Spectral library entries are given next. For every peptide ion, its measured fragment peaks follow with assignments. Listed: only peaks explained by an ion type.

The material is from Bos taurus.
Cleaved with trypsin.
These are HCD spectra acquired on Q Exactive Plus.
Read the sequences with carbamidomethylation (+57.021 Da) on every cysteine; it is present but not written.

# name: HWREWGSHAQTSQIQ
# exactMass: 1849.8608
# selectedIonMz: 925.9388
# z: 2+
130.049 : 7.94 y1-NH3,
147.076 : 21.17 y1,
216.098 : 12.79 int. SQ,
242.149 : 5.14 y2-H2O,
260.160 : 25.23 y2,
296.151 : 11.59 a2,
317.145 : 10.61 int. QTS,
324.145 : 24.00 b2,
329.180 : 7.76 int. SQI,
370.208 : 6.00 y3-H2O,
371.193 : 6.03 y3-NH3,
430.227 : 8.81 int. TSQI,
445.204 : 4.91 int. QTSQ,
475.250 : 5.66 y4,
480.245 : 5.66 b3,
538.743 : 8.90 b8++,
574.265 : 16.01 b9++,
609.288 : 10.10 b4,
638.293 : 36.93 b10++,
679.812 : 21.17 b11-H2O++,
688.814 : 15.92 b11++,
704.358 : 5.30 y6,
723.327 : 21.96 b12-H2O++,
732.332 : 23.59 b12++,
787.356 : 68.93 b13-H2O++,
795.369 : 12.80 b5,
796.361 : 100.00 b13++,
843.898 : 8.00 b14-H2O++,
844.393 : 10.58 b14-NH3++,
852.388 : 9.27 b6,
852.903 : 50.70 b14++,
857.407 : 7.10 y14++,
912.450 : 6.55 y8,
916.936 : 16.92 prec-H2O++,
917.428 : 37.36 prec-NH3++,
921.411 : 6.12 b7-H2O,
939.428 : 8.14 b7,
1048.485 : 7.10 a8,
1076.477 : 27.30 b8,
1147.517 : 22.84 b9,
1275.574 : 17.08 b10,
1445.650 : 6.58 b12-H2O,
1527.734 : 7.82 y13
END
Match confidence: 0.99